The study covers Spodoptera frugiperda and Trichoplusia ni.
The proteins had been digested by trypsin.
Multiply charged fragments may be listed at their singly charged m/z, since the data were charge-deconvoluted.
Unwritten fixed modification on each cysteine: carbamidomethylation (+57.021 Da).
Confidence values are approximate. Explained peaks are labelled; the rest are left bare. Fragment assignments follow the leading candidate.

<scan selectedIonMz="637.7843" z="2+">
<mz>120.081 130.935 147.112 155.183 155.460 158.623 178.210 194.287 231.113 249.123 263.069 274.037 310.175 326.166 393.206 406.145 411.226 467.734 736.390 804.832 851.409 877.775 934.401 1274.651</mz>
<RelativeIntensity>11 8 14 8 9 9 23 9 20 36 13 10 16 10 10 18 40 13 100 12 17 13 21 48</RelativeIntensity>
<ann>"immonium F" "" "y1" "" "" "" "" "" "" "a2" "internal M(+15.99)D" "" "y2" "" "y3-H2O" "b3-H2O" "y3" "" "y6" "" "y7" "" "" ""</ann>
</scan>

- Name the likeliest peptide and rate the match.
  EFM(+15.99)DPEVTYK (confidence 99%)

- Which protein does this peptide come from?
  Telomere-associated protein RIF1 (LOC113505627, A0A7E5WTS0, Trichoplusia ni), residues 1600 to 1609.

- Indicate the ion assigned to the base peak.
  The ion y6 accounts for m/z 736.390: the last 6 residues (PEVTYK), charge 1+.